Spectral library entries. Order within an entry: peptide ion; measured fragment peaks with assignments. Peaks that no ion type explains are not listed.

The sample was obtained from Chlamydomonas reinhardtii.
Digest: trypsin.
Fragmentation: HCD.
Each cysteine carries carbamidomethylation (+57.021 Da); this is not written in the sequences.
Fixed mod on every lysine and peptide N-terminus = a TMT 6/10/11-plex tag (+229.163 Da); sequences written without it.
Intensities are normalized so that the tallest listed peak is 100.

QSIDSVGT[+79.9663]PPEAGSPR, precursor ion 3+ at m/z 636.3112
112.09 11 Imm-R-NH3
158.09 15 y1-NH3+
175.12 47 y1+
227.10 15 internal PE
230.17 63 cleaved tag
255.14 25 y2-NH3+
272.17 18 y2+
298.14 5 internal PEA
357.18 28 y7++
358.23 27 b1+
405.71 19 y8++
416.22 12 y4+
417.26 5 a2+
427.25 5 b2-H2O+
445.26 31 b2+
475.74 5 y10-H3PO4++
487.26 41 y5+
558.34 15 b3+
616.30 28 y6+
673.37 86 b4+
713.35 100 y7+
732.41 12 a5+
742.39 31 b5-H2O+
760.40 65 b5+
810.41 35 y8+
831.48 6 a6+
859.47 11 b6+
916.49 6 b7+
950.47 17 y10-H3PO4+
999.52 13 b8-H3PO4+
Confidence in the match: 0.99

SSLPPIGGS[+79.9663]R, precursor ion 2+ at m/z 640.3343
112.09 2 Imm-R-NH3
158.09 1 y1-NH3+
175.12 4 y1+
230.17 10 cleaved tag
289.21 2 a1+
308.19 1 internal LPP
317.20 4 b1+
358.18 2 y4-H3PO4+
365.22 1 internal PPIG
376.24 2 a2+
386.22 2 b2-H2O+
404.23 12 b2+
489.32 7 a3+
499.31 3 b3-H2O+
517.32 26 b3+
568.32 2 y6-H3PO4+
591.34 100 precursor-H3PO4++
614.37 3 b4+
665.37 15 y7-H3PO4+
778.45 2 y8-H3PO4+
796.51 3 a6+
824.50 3 b6+
865.49 4 y9-H3PO4+
881.53 1 b7+
Confidence in the match: 0.99

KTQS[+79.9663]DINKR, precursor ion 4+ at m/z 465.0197
112.09 5 Imm-R-NH3
158.09 2 y1-NH3+
175.12 15 y1+
230.17 25 cleaved tag
266.69 2 y2++
294.22 4 b1++
315.20 2 y3-NH3++
323.71 4 y3++
371.74 3 y4-NH3++
380.25 86 y4++
408.77 3 b3++
437.77 4 y5++
440.52 100 precursor-H3PO4++++
440.77 67 precursor-H3PO4++++ isotope
443.28 5 b4-H3PO4++
472.31 3 internal NK
500.79 70 b5-H3PO4++
515.35 3 y2-NH3+
549.78 2 b5++
557.33 3 b6-H3PO4++
586.83 6 y8-H3PO4++
614.36 3 b7-H3PO4++
629.39 6 y3-NH3+
Confidence in the match: 0.90
Lower-ranked matches: KT[+79.9663]QSDINKR - 0.10

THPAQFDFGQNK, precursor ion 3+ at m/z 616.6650
110.07 18 Imm-H
120.08 38 Imm-F
141.10 10 internal PA-CO
169.10 15 internal PA
200.10 3 internal AQ
230.17 87 cleaved tag
234.64 4 b2++
263.10 3 internal FD
297.15 11 internal PAQ
318.68 19 b4++
331.21 22 b1+
376.27 32 y1+
382.71 15 b5++
440.28 21 a2+
450.26 11 b2-H2O+
468.27 100 b2+
490.32 21 y2+
601.35 4 y3-NH3+
608.37 10 a4+
618.37 3 y3+
636.36 26 b4+
658.37 8 y4-NH3+
675.39 24 y4+
764.42 5 b5+
822.46 5 y5+
937.49 3 y6+
1026.51 4 b7+
Confidence in the match: 0.99